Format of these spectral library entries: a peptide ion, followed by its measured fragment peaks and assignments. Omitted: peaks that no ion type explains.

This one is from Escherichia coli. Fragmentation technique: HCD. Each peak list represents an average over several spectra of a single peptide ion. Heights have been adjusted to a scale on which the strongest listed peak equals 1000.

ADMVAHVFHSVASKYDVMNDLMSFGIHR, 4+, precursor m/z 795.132
716.389 1000 y6
847.429 846 y7
482.288 384 y4
629.357 325 y5
1109.516 273 b20(2+)
740.013 223 b20(3+)
960.515 206 y8
318.114 200 b3
1189.586 196 y10
1075.542 156 y9
312.181 136 y2
724.348 136 b7
871.420 134 b8
548.259 132 b10(2+)
1320.630 115 y11
929.459 102 b17(2+)
879.925 91 b16(2+)
504.744 91 b9(2+)
1265.620 90 b12
539.255 88 b10-H2O(2+)
633.313 84 b12(2+)
625.280 83 b6
358.698 81 y6(2+)
992.482 74 y17(2+)
Reliability: 0.99

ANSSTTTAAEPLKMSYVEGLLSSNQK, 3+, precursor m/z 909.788
846.474 1000 y8
563.282 921 y5
975.516 897 y9
676.366 663 y6
1074.579 593 y10
897.482 537 y16(2+)
1134.094 401 y21(2+)
476.250 392 y4
1324.681 375 y12
1083.567 373 y20(2+)
1455.722 368 y13
1271.649 363 y24(2+)
339.241 339 internal PLK
1033.041 317 y19(2+)
1184.619 317 y22(2+)
273.121 280 b3
1237.650 277 y11
888.481 265 y16-H2O(2+)
1228.134 254 y23(2+)
997.522 250 y18(2+)
389.217 234 y3
1793.968 221 y16
789.454 189 y7
244.131 174 internal TAA
792.413 165 y14(2+)
952.996 144 y17-H2O(2+)
342.143 135 b4-H2O
957.503 133 y9-H2O
720.377 126 internal PLKMSY
Reliability: 0.99